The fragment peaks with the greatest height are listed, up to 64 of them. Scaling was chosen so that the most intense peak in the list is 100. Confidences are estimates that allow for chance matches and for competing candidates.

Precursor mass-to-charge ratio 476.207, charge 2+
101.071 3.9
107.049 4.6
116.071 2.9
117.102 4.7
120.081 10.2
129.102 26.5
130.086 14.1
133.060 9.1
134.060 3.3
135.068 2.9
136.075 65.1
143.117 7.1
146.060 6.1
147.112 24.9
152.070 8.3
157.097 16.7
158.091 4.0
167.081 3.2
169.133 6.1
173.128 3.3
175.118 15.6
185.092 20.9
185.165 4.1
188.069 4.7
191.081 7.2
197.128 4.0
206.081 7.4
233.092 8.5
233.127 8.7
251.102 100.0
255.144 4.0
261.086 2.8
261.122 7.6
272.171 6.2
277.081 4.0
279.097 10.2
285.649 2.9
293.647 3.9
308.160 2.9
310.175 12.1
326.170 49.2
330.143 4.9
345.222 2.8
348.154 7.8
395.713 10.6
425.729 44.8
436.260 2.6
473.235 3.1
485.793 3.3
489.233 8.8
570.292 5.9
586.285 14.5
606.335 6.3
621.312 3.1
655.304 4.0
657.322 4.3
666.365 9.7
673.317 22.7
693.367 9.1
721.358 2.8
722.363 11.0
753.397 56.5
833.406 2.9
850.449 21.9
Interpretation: DYSP[+15.9949]YYK, probability 55%
Assignments: y1-H2O = 129.102; y1-NH3 = 130.086; imm. Y = 136.075; y1 = 147.112; a2 = 251.102; b2-H2O = 261.086; b2 = 279.097; y4++ = 293.647; y2 = 310.175; y3 = 473.235; y4 = 586.285; y5-H2O = 655.304; y5 = 673.317

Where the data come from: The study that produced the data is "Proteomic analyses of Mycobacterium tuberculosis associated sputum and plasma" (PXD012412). Species in the dataset: Mycobacterium tuberculosis and Homo sapiens. The sample: extract: FASP tryptic digest. Protease used: trypsin. Instrument used: Q Exactive. Fragmentation used: HCD.